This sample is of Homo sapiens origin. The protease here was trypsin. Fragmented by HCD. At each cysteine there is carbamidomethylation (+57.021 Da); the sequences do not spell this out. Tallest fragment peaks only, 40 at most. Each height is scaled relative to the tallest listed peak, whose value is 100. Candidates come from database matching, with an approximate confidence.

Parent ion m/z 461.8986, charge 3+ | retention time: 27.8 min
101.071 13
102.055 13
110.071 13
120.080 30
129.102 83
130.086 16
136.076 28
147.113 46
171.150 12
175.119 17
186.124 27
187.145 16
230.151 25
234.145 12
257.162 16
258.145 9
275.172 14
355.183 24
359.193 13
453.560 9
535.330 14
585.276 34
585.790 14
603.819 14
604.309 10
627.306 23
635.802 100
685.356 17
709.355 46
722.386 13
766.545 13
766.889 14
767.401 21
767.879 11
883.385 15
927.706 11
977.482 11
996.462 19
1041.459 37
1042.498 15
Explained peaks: 101.071 imm. Q; 102.055 imm. E; 120.080 imm. F; 129.102 y1-H2O; 130.086 y1-NH3; 147.113 y1; 187.145 a2; 257.162 y2-H2O; 258.145 y2-NH3; 275.172 y2; 359.193 internal-TKE; 535.330 y4; 585.276 y9++; 635.802 y10++; 1041.459 y8
Assignment: ITKEM(+15.99)DDFLQK [confident]
Modifications: oxidation on M5
Precursor mass error: -0.9 ppm
Source protein: Phosphomannomutase 2 (PMM2, O15305)
Protein positions: 24-34
Precursor neutral mass: 1382.674 Da